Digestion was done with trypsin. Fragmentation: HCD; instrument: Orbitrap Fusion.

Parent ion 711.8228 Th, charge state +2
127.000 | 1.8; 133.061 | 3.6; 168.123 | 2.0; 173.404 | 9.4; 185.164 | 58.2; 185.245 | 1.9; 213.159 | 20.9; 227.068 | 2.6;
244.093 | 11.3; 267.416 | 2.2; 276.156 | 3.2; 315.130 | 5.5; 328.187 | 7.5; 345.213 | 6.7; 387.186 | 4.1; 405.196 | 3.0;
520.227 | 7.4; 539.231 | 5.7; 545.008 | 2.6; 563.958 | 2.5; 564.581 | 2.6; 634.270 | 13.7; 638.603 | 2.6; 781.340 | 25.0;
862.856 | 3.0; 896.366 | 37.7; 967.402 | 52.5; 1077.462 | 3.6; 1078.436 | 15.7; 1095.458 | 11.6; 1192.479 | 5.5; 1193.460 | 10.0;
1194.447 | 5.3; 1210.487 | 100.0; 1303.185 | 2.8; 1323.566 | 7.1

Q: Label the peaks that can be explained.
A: a2+ (185.164), b2+ (213.159), internal DQ (244.093), y2+ (276.156), internal DQA (315.130), b3+ (328.187), y3-H2O+ (387.186), y3+ (405.196), y4+ (520.227), y9-H2O++ (539.231), y5+ (634.270), y6+ (781.340), y7+ (896.366), y8+ (967.402), y9-H2O+ (1077.462), y9-NH3+ (1078.436), y9+ (1095.458), y10-H2O+ (1192.479), y10-NH3+ (1193.460), y10+ (1210.487), y11+ (1323.566)

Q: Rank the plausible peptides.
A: VIDQADFNDEEK
Probability correct: 0.99
Lower-ranked matches: nothing close

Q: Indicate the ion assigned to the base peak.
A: For m/z 1210.487, the assignment is y10+: the last 10 residues (DQADFNDEEK), charge 1+.

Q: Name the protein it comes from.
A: site-specific DNA-methyltransferase (adenine-specific) (hsdM, A0A0D8FU30), residues 93 to 104.

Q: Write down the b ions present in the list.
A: b2 and b3.